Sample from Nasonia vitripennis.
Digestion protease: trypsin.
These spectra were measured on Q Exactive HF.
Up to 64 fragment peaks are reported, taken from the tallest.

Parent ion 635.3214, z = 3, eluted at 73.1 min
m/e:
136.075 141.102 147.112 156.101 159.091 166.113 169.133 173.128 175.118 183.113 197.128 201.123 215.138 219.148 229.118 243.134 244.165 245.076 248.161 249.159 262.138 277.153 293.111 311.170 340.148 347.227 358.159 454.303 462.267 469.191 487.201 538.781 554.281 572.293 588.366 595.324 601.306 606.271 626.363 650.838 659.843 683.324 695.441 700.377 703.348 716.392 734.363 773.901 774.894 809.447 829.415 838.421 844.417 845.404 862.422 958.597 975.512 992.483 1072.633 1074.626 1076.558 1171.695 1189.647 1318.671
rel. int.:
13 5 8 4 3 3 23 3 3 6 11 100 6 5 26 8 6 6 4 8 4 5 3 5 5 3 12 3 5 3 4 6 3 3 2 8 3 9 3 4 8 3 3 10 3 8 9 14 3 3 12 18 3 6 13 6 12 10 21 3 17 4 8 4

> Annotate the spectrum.
| m/z | ion |
|---|---|
| 147.112 | y1 +K |
| 262.138 | y2 +D |
| 606.271 | y5 +SEQ |
| 734.363 | y6 +K |
| 862.422 | y7 +Q |
| 975.512 | y8 +I |
| 1076.558 | y9 +T |
| 538.781 | y9^2+ |
| 1189.647 | y10 +L |
| 595.324 | y10^2+ |
| 1318.671 | y11 +E |
| 659.843 | y11^2+ |
| 716.392 | y12^2+ +L |
| 773.901 | y13^2+ +D |
| 838.421 | y14^2+ +E |
| 229.118 | b2 +DL |
| 358.159 | b3 +E |
| 844.417 | y7-18 |
| 845.404 | y7-17 |
| 650.838 | y11-18^2+ |
| 829.415 | y14-18^2+ |
| 340.148 | b3-18 |
| 201.123 | a2 |
| 197.128 | internal LT-18 |
| 215.138 | internal LT |
| 243.134 | internal LE |
| 245.076 | internal ED |
| 487.201 | internal EDLE |

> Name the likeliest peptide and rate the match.
DLEDLELTIQKSEQDK
How sure: very strong

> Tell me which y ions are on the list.
y1, y2, y5, y6, y7, y8, y9, y10, y11, y12, y13 and y14.

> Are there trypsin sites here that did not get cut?
Yes; the enzyme missed 1, after K11.

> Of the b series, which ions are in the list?
b2 and b3.

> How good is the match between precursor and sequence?
The calculated m/z equals 635.3213; accordingly, the error equals +0.1 ppm.